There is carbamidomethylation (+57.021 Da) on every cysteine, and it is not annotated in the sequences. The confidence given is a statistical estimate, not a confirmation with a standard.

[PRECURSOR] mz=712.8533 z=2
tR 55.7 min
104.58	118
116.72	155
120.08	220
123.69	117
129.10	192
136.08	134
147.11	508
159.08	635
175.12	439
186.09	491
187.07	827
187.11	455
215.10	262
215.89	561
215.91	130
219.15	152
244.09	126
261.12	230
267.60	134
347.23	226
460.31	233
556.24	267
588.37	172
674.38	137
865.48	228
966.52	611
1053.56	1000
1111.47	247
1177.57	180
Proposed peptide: DAGQSTNYQLTVK, probability 99%
Mods: none
Molecular formula: C60H97N17O23
Share of listed intensity explained: 59%
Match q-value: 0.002
Protein: Uncharacterized protein (AWC38_SpisGene1831, A0A2B4SXL5)
Position in protein: 285-297
Protein's organism: Stylophora pistillata
Order not shown by the fragments: D1-A2, N7-Y8, T11-V12
Fragment ions:
147.11 → y1
347.23 → y3
460.31 → y4
588.37 → y5
865.48 → y7
966.52 → y8
1053.56 → y9
187.07 → b2
244.09 → b3
129.10 → y1-H2O
159.08 → a2
186.09 → int(GQ)
136.08 → Imm-Y

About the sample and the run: The sample was prepared from Stylophora pistillata. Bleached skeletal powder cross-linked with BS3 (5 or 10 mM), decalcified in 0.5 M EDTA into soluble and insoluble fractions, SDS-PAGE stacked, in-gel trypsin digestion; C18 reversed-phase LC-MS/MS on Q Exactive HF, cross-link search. Recorded for this sample: material: skeleton (cleaned skeletal powder); treatment: BS3 cross-linking; extract: EDTA-soluble skeletal organic matrix. Protease for the digest: trypsin. Instrument = Q Exactive HF.